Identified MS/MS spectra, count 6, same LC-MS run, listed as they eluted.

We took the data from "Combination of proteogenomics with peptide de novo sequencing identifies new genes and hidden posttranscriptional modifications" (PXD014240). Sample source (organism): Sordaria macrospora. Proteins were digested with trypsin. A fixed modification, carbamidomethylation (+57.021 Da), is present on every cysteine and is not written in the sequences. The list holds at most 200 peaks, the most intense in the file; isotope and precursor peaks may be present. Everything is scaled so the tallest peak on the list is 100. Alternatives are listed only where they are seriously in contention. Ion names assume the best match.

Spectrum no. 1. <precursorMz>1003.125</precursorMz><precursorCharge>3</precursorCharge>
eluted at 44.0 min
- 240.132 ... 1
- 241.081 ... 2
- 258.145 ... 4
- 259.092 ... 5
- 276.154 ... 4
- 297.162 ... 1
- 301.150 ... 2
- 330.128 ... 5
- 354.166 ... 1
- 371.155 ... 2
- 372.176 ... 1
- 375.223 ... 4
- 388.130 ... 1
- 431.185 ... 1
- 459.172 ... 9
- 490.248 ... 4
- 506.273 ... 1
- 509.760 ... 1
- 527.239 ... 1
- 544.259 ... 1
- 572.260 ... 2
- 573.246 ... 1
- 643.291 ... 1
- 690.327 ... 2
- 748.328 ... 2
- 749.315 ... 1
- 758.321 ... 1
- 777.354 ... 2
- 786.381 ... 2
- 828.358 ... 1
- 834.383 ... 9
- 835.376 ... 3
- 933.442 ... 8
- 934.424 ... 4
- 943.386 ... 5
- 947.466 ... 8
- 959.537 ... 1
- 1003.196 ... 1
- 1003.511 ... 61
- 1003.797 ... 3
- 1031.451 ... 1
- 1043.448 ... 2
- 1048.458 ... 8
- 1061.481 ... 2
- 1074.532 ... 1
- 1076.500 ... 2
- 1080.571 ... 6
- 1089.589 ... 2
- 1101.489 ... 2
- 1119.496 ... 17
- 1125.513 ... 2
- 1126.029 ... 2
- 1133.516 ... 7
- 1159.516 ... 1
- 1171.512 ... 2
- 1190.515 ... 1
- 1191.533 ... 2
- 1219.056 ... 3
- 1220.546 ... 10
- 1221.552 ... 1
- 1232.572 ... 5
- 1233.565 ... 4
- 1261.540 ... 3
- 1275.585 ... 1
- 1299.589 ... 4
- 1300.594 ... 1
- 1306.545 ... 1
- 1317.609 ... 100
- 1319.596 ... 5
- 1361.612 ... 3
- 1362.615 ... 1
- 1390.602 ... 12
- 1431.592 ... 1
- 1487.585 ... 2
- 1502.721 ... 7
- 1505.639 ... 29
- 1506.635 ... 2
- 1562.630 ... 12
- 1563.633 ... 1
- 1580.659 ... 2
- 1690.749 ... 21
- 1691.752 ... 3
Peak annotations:
- 241.08: internal-EE-H2O
- 258.15: y2-H2O
- 259.09: internal-EE
- 276.15: y2
- 301.15: y5-H2O 2+
- 330.13: b3
- 354.17: internal-EEL-H2O
- 371.16: internal-PSGE
- 372.18: internal-EEL
- 375.22: y3
- 388.13: internal-EEE
- 459.17: b4
- 490.25: y4
- 544.26: a5
- 572.26: b5
- 643.29: b6
- 690.33: y6
- 758.32: b7
- 777.35: y7
- 834.38: y8
- 947.47: y9
- 1061.48: b9
- 1076.50: y10
- 1125.51: y21 2+
- 1133.52: y11
- 1159.52: b22 2+
- 1190.52: b10
- 1220.55: y12
- 1221.55: y12 M+1
- 1233.57: a11
- 1261.54: b11
- 1299.59: y13-H2O
- 1300.59: y13-H2O M+1
- 1317.61: y13
- 1362.62: a12
- 1390.60: b12
- 1502.72: y15
- 1505.64: b13
- 1506.64: b13 M+1
- 1562.63: b14
- 1563.63: b14 M+1
- 1690.75: b15
- 1691.75: b15 M+1
Proposed sequence: AEEELADFREAEDGKPSGELGSAEDVEK
Estimated confidence: 0.99
PTMs: none
Elemental formula: C125H195N33O53
Theoretical neutral mass: 3006.3578 Da
Protein match: M protein repeat protein (SMACR_04017, A0A8S8ZKF5)

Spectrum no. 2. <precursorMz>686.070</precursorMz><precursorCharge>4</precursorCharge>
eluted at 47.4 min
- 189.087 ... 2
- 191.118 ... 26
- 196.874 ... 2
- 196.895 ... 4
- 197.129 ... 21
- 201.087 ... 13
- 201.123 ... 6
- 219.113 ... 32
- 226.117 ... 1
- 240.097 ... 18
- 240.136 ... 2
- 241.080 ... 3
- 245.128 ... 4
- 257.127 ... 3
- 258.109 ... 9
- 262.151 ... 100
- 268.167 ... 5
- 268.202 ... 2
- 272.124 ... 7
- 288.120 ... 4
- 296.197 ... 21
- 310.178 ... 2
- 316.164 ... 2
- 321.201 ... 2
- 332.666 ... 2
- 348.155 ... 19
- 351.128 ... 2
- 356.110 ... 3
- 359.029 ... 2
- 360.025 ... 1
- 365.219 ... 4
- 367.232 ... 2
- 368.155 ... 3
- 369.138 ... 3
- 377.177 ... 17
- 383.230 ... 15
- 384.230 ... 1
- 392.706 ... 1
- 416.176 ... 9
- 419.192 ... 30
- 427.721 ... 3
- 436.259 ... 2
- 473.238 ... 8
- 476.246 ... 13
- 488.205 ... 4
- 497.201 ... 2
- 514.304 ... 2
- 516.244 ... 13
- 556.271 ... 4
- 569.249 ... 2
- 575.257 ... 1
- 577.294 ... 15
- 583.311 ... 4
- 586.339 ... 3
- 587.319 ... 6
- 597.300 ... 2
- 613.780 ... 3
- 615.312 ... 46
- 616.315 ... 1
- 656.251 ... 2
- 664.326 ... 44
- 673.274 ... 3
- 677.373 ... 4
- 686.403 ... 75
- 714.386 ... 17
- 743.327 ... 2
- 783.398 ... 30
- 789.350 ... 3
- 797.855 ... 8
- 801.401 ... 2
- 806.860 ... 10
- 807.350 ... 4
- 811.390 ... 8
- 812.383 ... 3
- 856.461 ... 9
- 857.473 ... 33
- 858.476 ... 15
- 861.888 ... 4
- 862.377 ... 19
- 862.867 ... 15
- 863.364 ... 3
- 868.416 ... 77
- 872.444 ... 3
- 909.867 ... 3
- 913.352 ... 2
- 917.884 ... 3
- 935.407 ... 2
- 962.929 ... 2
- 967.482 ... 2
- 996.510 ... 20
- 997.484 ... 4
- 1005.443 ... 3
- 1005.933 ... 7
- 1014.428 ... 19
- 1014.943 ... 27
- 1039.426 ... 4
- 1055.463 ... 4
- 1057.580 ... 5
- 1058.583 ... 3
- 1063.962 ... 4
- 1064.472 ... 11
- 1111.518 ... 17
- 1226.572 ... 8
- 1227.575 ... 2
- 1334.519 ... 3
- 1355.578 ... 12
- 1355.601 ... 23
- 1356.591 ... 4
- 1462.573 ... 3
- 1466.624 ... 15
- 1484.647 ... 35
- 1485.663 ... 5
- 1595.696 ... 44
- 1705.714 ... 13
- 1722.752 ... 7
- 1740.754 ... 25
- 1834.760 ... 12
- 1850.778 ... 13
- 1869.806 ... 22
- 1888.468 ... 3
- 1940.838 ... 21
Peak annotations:
- 189.09: internal-ST
- 191.12: a2
- 197.13: internal-PV
- 201.09: internal-AE
- 201.12: internal-TV
- 219.11: b2
- 240.10: internal-EQ-H2O
- 245.13: y2-NH3
- 257.13: internal-QQ
- 258.11: internal-EQ
- 262.15: y2
- 268.17: internal-APV
- 272.12: internal-AEA
- 288.12: internal-SAE
- 296.20: internal-PVV
- 332.67: y6 2+
- 348.16: b3
- 367.23: internal-APVV
- 377.18: y3
- 383.23: internal-PVVS
- 384.23: internal-PVVS M+1
- 416.18: internal-SAEQ
- 419.19: b4
- 476.25: y4
- 516.24: b5
- 556.27: y10 2+
- 577.29: y5
- 583.31: internal-PVVSAE
- 587.32: a6
- 597.30: b6-H2O
- 613.78: y11 2+
- 615.31: b6
- 616.32: b6 M+1
- 664.33: y6
- 714.39: b7
- 783.40: b8-H2O
- 797.86: y14-H2O 2+
- 806.86: y14 2+
- 811.39: y7
- 861.89: y15-H2O 2+
- 862.38: y15-NH3 2+
- 868.42: y8
- 872.44: b9
- 935.41: y16 2+
- 996.51: y9
- 1005.44: y18-H2O 2+
- 1005.93: y18-NH3 2+
- 1014.43: y18 2+
- 1055.46: y19-NH3 2+
- 1063.96: y19 2+
- 1226.57: y11
- 1227.58: y11 M+1
- 1355.60: y12
- 1466.62: y13-H2O
- 1484.65: y13
- 1485.66: y13 M+1
- 1595.70: y14-NH3
- 1722.75: y15-H2O
- 1740.75: y15
- 1869.81: y16
- 1940.84: y17
Proposed sequence: FAEAPVVSAEQQEEDDKGFSTVDSR
Estimated confidence: 0.99
PTMs: none
Elemental formula: C116H177N31O46
Theoretical neutral mass: 2740.2464 Da
Protein match: Eukaryotic translation initiation factor 3 subunit C (NIP1, A0A8S8ZJD4)

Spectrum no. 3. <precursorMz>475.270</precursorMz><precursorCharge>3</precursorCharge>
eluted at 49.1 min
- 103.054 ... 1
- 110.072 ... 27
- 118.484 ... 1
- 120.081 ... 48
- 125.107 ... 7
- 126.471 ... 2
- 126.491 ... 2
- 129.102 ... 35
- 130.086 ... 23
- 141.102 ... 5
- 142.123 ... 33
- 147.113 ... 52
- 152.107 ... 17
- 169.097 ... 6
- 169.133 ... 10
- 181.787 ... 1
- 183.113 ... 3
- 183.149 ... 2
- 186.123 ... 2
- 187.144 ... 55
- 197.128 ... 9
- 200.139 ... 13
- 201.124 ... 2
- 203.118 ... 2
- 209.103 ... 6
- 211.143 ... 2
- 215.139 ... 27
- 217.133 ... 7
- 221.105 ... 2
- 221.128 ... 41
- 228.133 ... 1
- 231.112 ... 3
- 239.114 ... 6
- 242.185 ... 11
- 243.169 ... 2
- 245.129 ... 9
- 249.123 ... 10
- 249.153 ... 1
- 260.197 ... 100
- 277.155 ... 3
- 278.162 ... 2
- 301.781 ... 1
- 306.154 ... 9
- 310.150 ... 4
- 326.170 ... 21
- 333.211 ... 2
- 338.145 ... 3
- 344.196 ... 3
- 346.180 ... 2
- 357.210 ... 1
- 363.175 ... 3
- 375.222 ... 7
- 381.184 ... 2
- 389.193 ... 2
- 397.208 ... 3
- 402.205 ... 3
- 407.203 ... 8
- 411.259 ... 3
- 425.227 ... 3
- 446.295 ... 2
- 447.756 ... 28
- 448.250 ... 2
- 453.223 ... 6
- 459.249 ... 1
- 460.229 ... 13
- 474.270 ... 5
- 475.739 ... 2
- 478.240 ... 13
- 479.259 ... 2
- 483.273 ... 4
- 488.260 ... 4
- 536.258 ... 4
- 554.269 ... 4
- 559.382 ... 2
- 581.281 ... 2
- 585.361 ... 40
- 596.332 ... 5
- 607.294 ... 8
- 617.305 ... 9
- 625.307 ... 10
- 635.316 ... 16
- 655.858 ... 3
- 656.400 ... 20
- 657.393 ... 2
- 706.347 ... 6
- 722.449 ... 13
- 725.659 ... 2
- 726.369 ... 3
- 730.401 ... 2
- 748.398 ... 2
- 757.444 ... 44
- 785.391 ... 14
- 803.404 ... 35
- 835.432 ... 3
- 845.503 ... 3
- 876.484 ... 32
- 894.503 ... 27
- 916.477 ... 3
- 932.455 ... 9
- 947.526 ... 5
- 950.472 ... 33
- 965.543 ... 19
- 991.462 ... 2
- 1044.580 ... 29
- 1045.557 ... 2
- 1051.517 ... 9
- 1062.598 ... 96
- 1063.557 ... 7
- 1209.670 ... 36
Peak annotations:
- 110.07: imm. H
- 120.08: imm. F
- 129.10: y1-H2O
- 130.09: y1-NH3
- 141.10: internal-PA-CO
- 147.11: y1
- 169.10: internal-PA
- 183.15: internal-PL-CO
- 187.14: a2
- 197.13: b2-H2O
- 209.10: internal-AH
- 211.14: internal-PL
- 215.14: b2
- 217.13: internal-FP-CO
- 221.11: internal-HT-H2O
- 221.13: internal-TF-CO
- 231.11: internal-TF-H2O
- 239.11: internal-HT
- 242.19: y2-H2O
- 243.17: y2-NH3
- 245.13: internal-FP
- 249.12: internal-TF
- 260.20: y2
- 306.15: internal-PAH
- 310.15: internal-AHT
- 326.17: internal-PLD
- 344.20: b3-H2O
- 357.21: y3-H2O
- 375.22: y3
- 397.21: internal-APLD
- 407.20: internal-PAHT
- 447.76: y8 2+
- 453.22: internal-FPAH
- 478.24: internal-PAHTA
- 483.27: y9 2+
- 585.36: y5
- 596.33: y11-H2O 2+
- 655.86: y12 2+
- 656.40: y6
- 757.44: y7
- 876.48: y8-H2O
- 894.50: y8
- 947.53: y9-H2O
- 965.54: y9
- 1044.58: y10-H2O
- 1045.56: y10-NH3
- 1062.60: y10
- 1209.67: y11
Proposed sequence: LTFPAHTAPLDIK
Estimated confidence: 0.99
PTMs: none
Elemental formula: C67H106N16O18
Theoretical neutral mass: 1422.7871 Da
Protein match: Pyrroloquinoline quinone-dependent pyranose dehydrogenase beta-propeller domain-containing protein (SMACR_00649, A0A8S8ZSQ1)
Probably mixed in: NLYIISVK (2+), giving b2 228.13, y3 333.21, y4 446.30, y5 559.38, y6 722.45

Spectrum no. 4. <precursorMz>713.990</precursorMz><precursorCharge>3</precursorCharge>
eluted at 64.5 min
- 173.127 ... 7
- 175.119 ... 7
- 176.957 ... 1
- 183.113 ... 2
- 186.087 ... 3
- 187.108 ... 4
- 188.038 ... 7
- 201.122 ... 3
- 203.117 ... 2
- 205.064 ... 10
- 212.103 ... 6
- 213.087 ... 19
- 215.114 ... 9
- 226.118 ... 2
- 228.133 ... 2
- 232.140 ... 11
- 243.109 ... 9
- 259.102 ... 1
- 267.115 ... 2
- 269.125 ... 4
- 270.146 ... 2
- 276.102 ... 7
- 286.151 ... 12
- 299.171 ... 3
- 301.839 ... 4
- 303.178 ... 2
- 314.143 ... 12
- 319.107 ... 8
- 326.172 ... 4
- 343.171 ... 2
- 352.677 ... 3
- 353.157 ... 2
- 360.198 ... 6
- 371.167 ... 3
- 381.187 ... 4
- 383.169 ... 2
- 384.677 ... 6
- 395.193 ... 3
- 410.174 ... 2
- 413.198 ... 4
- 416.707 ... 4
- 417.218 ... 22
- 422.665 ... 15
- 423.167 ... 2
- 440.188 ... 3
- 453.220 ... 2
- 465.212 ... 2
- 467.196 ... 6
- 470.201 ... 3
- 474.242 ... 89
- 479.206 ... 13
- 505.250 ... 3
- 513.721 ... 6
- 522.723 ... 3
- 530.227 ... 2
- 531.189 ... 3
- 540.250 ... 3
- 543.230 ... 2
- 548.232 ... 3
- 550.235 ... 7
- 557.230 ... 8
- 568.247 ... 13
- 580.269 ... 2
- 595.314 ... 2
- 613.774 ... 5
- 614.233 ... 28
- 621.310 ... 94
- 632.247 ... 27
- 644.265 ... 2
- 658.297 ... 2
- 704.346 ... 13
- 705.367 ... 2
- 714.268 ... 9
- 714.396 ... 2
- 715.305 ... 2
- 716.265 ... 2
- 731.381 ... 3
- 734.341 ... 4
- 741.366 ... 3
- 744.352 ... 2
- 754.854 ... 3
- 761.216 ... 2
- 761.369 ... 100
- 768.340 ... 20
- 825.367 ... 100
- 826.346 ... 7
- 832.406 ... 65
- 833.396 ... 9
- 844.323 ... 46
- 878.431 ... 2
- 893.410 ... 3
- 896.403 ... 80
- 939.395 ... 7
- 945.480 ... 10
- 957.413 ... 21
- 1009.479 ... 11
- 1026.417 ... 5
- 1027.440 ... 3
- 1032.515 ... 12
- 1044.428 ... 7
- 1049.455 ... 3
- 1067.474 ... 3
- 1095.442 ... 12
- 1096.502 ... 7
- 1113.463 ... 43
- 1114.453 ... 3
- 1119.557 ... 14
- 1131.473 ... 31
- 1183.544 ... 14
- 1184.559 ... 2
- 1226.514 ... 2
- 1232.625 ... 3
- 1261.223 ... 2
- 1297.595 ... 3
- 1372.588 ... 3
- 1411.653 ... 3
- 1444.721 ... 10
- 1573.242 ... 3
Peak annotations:
- 173.13: internal-LS-CO
- 175.12: y1
- 183.11: internal-LS-H2O
- 186.09: b3
- 201.12: internal-LS
- 205.06: internal-GM(ox)
- 213.09: internal-PD
- 215.11: y2-NH3
- 232.14: y2
- 243.11: b4
- 276.10: internal-AGM(ox)
- 286.15: y3-NH3
- 303.18: y3
- 314.14: b5
- 319.11: internal-GGGM(ox)
- 326.17: internal-PDL
- 343.17: y4-NH3
- 352.68: y8-CH4SO 2+
- 353.16: b6-H2O
- 360.20: y4
- 371.17: b6
- 384.68: y8 2+
- 410.17: b7-H2O
- 417.22: y5
- 423.17: internal-AGM(ox)F
- 440.19: y10-NH3 2+
- 467.20: b8-H2O
- 474.24: y6
- 505.25: y11 2+
- 540.25: y12-NH3 2+
- 568.25: b9-CH4SO
- 614.23: b9-H2O
- 621.31: y7
- 632.25: b9
- 704.35: y8-CH4SO
- 754.85: y16 2+
- 761.37: y9-CH4SO
- 768.34: y8
- 825.37: y9
- 832.41: y10-CH4SO
- 844.32: b11
- 893.41: b12-CH4SO
- 896.40: y10
- 939.40: b12-H2O
- 957.41: b12
- 1009.48: y11
- 1026.42: b13-H2O
- 1032.52: y12-CH4SO
- 1044.43: b13
- 1067.47: b14-CH4SO
- 1113.46: b14-H2O
- 1119.56: y13-CH4SO
- 1131.47: b14
- 1183.54: y13
- 1297.60: b16-H2O
- 1411.65: y15
- 1444.72: y16-CH4SO
Proposed sequence: GAGGAGGGM(ox)PDLSSLAGM(ox)FGGGAGR
Estimated confidence: 0.99
PTMs: oxidation on M9 and oxidation on M18
Elemental formula: C86H138N28O32S2
Theoretical neutral mass: 2138.9473 Da
Protein match: SGTA homodimerisation domain-containing protein (SMACR_03770, A0A8S8ZHQ7)

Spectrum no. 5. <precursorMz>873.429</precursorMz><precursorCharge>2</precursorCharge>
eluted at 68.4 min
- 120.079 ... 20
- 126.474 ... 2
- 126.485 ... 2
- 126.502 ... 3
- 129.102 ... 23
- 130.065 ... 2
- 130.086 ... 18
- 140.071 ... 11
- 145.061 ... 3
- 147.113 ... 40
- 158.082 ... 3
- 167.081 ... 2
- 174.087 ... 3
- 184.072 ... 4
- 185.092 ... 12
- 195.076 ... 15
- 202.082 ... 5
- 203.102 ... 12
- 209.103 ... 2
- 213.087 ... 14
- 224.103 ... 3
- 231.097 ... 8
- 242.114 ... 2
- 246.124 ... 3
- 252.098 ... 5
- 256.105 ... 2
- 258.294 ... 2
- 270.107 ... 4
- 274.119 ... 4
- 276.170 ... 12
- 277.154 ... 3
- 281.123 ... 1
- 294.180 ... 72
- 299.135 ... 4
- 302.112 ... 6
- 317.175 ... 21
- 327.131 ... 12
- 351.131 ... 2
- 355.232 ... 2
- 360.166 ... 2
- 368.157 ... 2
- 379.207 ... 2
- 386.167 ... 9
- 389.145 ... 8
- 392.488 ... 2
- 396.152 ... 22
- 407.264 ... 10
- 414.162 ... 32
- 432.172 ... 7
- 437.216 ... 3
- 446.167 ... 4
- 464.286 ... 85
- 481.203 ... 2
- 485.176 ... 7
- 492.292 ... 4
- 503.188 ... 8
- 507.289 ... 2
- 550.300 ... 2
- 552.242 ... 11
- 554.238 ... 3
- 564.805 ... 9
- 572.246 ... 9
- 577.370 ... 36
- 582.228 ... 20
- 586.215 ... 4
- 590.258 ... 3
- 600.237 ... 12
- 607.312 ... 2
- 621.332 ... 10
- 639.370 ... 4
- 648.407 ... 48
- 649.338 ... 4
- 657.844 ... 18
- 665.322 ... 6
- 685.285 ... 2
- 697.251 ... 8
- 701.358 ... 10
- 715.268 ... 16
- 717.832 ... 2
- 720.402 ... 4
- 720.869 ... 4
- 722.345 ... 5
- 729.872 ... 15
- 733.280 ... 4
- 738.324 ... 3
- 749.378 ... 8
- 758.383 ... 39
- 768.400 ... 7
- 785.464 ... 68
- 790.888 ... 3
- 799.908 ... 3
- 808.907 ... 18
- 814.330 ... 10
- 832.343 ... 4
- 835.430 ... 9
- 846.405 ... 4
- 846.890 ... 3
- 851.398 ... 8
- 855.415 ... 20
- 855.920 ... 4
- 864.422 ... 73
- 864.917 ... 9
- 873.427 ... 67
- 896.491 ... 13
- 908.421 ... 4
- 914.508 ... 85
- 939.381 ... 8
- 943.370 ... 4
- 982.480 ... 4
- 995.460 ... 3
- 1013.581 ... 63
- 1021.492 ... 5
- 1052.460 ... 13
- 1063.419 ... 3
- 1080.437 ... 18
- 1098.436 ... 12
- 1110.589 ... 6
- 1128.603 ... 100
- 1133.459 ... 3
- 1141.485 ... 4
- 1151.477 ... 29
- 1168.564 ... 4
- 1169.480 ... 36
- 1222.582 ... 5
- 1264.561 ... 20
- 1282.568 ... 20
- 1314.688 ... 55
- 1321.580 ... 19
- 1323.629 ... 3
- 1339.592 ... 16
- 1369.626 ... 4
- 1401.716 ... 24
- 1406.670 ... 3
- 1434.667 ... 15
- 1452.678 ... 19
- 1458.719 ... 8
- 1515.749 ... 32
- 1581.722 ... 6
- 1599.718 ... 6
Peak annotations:
- 120.08: imm. F
- 129.10: y1-H2O
- 130.09: y1-NH3
- 145.06: internal-GS
- 147.11: y1
- 184.07: internal-GGS-H2O
- 202.08: internal-GGS
- 203.10: a2
- 209.10: internal-HA
- 213.09: b2-H2O
- 231.10: b2
- 246.12: internal-SW-CO
- 270.11: b3-H2O
- 274.12: internal-SW
- 276.17: y2-H2O
- 277.15: y2-NH3
- 294.18: y2
- 302.11: internal-WD
- 327.13: b4-H2O
- 355.23: internal-AIGL
- 379.21: internal-HAIG
- 389.15: internal-SWD
- 407.26: y3
- 414.16: b5-H2O
- 432.17: b5
- 437.22: internal-VEHA
- 446.17: internal-GSWD
- 464.29: y4
- 481.20: internal-DVEH
- 507.29: y9 2+
- 564.81: y10 2+
- 577.37: y5
- 600.24: b6-H2O
- 648.41: y6
- 649.34: y11-NH3 2+
- 657.84: y11 2+
- 701.36: y12 2+
- 715.27: b7-H2O
- 717.83: b14-H2O 2+
- 720.87: y13-H2O 2+
- 729.87: y13 2+
- 733.28: b7
- 749.38: y14-H2O 2+
- 758.38: y14 2+
- 785.46: y7
- 799.91: y15-H2O 2+
- 808.91: y15 2+
- 814.33: b8-H2O
- 832.34: b8
- 864.42: parent-H2O 2+
- 864.92: parent-H2O 2+ M+1
- 873.43: parent 2+
- 896.49: y8-H2O
- 914.51: y8
- 943.37: b9-H2O
- 1013.58: y9
- 1080.44: b10-H2O
- 1098.44: b10
- 1110.59: y10-H2O
- 1128.60: y10
- 1141.49: a11
- 1151.48: b11-H2O
- 1169.48: b11
- 1264.56: b12-H2O
- 1282.57: b12
- 1314.69: y11
- 1321.58: b13-H2O
- 1339.59: b13
- 1401.72: y12
- 1434.67: b14-H2O
- 1452.68: b14
- 1515.75: y14
- 1581.72: b15-H2O
Proposed sequence: ETGGSWDVEHAIGLFK
Estimated confidence: 0.99
PTMs: none
Elemental formula: C79H116N20O25
Theoretical neutral mass: 1744.8420 Da
Protein match: aspartyl aminopeptidase (SMACR_08078, A0A8S8ZSI8)

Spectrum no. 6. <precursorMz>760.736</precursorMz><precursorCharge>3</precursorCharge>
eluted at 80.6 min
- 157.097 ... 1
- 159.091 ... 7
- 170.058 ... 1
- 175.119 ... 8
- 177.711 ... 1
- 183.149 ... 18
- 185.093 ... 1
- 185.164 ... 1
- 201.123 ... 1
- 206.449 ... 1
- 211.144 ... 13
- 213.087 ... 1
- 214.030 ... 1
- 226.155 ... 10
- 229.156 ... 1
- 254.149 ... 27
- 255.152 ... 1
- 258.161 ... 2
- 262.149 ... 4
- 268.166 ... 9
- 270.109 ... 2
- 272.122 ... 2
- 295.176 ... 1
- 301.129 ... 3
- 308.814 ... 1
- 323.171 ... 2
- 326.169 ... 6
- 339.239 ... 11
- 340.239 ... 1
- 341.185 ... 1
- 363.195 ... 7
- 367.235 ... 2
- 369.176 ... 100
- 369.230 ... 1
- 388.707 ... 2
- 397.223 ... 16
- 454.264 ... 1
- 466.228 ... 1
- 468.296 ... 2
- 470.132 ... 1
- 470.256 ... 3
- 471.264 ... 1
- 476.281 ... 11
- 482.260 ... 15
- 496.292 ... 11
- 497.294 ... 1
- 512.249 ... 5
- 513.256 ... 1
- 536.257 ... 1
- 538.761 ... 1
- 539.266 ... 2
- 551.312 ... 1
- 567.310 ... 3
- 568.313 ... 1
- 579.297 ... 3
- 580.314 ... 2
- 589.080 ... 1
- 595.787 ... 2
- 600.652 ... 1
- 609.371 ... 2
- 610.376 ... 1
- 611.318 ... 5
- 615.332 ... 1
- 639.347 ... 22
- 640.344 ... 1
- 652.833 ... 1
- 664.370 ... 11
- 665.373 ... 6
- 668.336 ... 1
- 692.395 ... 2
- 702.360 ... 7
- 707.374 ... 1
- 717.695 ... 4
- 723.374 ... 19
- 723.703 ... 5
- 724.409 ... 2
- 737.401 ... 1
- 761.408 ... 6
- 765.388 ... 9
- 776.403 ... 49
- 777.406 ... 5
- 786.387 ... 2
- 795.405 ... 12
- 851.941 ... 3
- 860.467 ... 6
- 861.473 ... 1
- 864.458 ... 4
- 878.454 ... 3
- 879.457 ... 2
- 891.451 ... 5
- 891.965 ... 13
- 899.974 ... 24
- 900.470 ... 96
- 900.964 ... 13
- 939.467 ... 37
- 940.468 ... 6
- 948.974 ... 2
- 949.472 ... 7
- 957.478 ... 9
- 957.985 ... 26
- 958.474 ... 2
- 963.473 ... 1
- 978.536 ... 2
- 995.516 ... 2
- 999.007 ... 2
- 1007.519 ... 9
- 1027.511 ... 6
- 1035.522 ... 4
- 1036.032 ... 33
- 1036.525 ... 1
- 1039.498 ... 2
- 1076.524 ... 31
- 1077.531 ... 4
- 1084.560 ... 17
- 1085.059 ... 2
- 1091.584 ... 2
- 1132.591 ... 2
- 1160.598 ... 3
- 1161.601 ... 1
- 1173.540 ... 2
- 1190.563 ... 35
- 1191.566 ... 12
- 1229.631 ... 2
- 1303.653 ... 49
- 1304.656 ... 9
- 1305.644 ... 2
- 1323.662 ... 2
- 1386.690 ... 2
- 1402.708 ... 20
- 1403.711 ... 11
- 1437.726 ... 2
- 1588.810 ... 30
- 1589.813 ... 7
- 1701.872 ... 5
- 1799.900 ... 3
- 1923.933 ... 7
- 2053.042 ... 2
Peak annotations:
- 157.10: internal-GV
- 159.09: imm. W
- 175.12: y1
- 183.15: a2
- 185.09: internal-DP-CO
- 211.14: b2
- 213.09: internal-DP
- 254.15: internal-PGV
- 255.15: internal-PGV M+1
- 262.15: y2
- 268.17: b3
- 272.12: internal-GVD
- 301.13: internal-HY
- 326.17: internal-DPL
- 339.24: a4
- 340.24: a4 M+1
- 363.20: y3
- 367.24: b4
- 369.18: internal-PGVD
- 388.71: y6 2+
- 397.22: internal-PLW
- 454.26: a5
- 466.23: internal-PGVDP
- 476.28: y4
- 482.26: b5
- 496.29: internal-PLWV
- 497.29: internal-PLWV M+1
- 512.25: internal-DPLW
- 513.26: internal-DPLW M+1
- 538.76: y8 2+
- 595.79: y9 2+
- 609.37: internal-PLWVL
- 610.38: internal-PLWVL M+1
- 639.35: y5
- 692.40: b7
- 776.40: y6
- 777.41: y6 M+1
- 786.39: y12-NH3 2+
- 860.47: b8-H2O
- 861.47: b8-H2O M+1
- 891.45: y14-NH3 2+
- 899.97: y14 2+
- 939.47: y7
- 940.47: y7 M+1
- 948.97: y15-NH3 2+
- 957.48: y15 2+
- 1035.52: y17 2+
- 1076.52: y8
- 1077.53: y8 M+1
- 1173.54: y9-NH3
- 1190.56: y9
- 1191.57: y9 M+1
- 1303.65: y10
- 1304.66: y10 M+1
- 1402.71: y11
- 1403.71: y11 M+1
- 1588.81: y12
- 1589.81: y12 M+1
- 1701.87: y13
- 2053.04: y17-NH3
Proposed sequence: IPGVDPLWVLNHYHYLTSR
Estimated confidence: 0.99
PTMs: none
Elemental formula: C108H158N28O27
Theoretical neutral mass: 2279.1851 Da
Protein match: alpha-glucosidase (SMACR_08406, A0A8S8ZKS2)